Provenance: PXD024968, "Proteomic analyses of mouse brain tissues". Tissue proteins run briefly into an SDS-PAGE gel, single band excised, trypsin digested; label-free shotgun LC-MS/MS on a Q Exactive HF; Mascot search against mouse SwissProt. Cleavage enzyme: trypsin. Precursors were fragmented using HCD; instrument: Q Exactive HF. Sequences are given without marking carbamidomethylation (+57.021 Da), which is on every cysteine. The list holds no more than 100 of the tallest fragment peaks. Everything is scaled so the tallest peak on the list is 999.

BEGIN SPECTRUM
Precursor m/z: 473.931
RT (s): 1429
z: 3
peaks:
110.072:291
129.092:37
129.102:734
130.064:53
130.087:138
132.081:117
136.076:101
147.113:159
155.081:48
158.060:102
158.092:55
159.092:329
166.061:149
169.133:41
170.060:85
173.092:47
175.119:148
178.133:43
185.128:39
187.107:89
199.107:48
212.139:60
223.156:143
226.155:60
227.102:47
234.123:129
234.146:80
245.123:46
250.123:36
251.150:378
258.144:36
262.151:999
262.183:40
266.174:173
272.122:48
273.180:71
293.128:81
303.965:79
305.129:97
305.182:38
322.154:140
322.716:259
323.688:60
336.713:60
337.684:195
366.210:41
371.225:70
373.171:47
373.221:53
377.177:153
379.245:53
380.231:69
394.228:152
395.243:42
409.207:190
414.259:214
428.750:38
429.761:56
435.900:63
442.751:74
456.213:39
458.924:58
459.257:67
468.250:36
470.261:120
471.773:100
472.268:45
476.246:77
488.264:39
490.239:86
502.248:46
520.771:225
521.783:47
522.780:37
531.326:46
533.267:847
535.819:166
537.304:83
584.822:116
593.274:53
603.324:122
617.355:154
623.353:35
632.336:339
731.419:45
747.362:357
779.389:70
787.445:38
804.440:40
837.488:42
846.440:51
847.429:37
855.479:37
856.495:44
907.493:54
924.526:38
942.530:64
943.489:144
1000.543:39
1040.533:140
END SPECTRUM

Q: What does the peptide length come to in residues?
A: Residue count: 12.

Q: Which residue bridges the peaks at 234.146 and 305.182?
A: The residue mass of alanine (A) is 71.037, which matches the gap of 71.036.

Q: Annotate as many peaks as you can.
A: y1 147.11; y2 234.15; y3 305.18; y8++ 414.26; y9 942.53; y9++ 471.77; y10++ 535.82; y11++ 617.36; b4 593.27; y1-H2O 129.10; y1-NH3 130.09; y9-H2O 924.53; b10-H2O++ 584.82; a2 322.15; imm(Y) 136.08; imm(W) 159.09

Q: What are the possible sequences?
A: WYKDGRPLVASK
Confidence in the match: fairly confident
Probable co-eluting peptide: LHKPPVDVGVDSR (3+), giving y1 175.12; b2 251.15; y2 262.15; y3 377.18; b3 379.25; y4 476.25; y5 533.27; y6 632.34; y7 747.36; b7 787.45; y9 943.49; y10 1040.53